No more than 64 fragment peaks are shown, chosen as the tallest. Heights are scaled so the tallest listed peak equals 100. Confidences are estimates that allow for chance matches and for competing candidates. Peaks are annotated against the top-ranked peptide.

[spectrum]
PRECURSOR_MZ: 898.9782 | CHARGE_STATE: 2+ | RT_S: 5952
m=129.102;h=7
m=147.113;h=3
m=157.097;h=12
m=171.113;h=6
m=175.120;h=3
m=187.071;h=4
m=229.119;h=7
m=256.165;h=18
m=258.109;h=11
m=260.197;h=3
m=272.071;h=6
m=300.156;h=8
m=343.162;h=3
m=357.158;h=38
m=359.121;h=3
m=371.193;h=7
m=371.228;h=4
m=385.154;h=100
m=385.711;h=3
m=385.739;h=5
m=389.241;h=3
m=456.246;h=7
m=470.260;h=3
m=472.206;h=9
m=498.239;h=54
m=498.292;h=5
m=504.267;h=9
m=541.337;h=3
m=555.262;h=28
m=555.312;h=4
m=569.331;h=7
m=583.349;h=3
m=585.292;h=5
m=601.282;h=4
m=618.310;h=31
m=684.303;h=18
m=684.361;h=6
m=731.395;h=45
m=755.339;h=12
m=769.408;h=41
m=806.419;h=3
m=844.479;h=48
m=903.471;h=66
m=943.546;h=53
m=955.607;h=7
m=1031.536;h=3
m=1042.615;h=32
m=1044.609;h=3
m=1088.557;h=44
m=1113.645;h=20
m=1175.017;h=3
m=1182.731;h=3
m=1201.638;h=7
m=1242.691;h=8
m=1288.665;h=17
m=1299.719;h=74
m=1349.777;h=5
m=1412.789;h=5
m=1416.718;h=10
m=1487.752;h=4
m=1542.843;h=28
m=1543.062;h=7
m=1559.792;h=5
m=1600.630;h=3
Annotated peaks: b4 (385.154), y12 (1299.719), b5 (498.239), y8 (943.546), y7 (844.479), y6 (731.395), a4 (357.158), y9 (1042.615), y5 (618.310), b6 (555.262), y10 (1113.645), b7 (684.303), b8 (755.339), int GEA (258.109), int LNDE (472.206), y4 (504.267), int LGE (300.156), y11 (1242.691), int LGEA (371.193), int ILND (456.246), y1-H2O (129.102), int LG (171.113), b3 (272.071), y13 (1412.789), y5-NH3 (601.282), int GE (187.071), y3-H2O (371.228), y3 (389.241), int LND (343.162), y1 (147.113), y2 (260.197), int NDE (359.121)
Proposed peptide: C[Pyro-carbamidomethyl]GALLGEAVVILNDELK - 70%
Neutral mass: 1795.942 Da

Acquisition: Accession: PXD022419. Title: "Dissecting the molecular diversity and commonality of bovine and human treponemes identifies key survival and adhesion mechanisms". Conditions of this sample: organism: Treponema phagedenis; material: cell pellet. The enzyme used for digestion was trypsin. The peptides were measured on Q Exactive.